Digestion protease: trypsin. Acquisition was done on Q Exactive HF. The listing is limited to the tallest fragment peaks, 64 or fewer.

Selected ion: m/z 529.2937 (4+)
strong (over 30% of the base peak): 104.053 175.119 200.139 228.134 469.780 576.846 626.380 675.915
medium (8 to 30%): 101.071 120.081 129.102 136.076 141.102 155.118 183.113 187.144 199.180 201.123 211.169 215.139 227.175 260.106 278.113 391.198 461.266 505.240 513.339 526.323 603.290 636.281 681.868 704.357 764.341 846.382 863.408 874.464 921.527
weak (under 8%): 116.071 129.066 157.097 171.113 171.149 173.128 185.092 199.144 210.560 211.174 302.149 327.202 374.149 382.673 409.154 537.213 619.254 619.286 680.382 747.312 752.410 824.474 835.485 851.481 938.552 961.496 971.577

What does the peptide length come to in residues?
18 amino acid residues.

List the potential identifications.
1. NIYNMQVVTIPTNRPVVR [confident, 99%]

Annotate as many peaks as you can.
{"101.071": "imm(Q)", "104.053": "imm(M)", "136.076": "imm(Y)", "171.149": "int(VV-CO)", "173.128": "int(VT-CO)", "175.119": "y1", "183.113": "int(VT-H2O)", "187.144": "int(TI-CO)", "199.144": "int(VV)", "200.139": "a2", "201.123": "int(VT)", "215.139": "int(TI)", "228.134": "b2", "260.106": "int(MQ)", "278.113": "int(YN)", "327.202": "int(QVV)", "374.149": "int(NMQ)", "391.198": "b3", "409.154": "int(YNM)", "461.266": "y8-NH3++", "469.780": "y8++", "505.240": "b4", "526.323": "y9++", "537.213": "int(YNMQ)", "576.846": "y10++", "619.254": "b5-NH3", "626.380": "y11++", "636.281": "b5", "675.915": "y12++", "747.312": "b6-NH3", "764.341": "b6", "824.474": "y7-NH3", "846.382": "b7-NH3", "863.408": "b7", "921.527": "y8-NH3", "938.552": "y8"}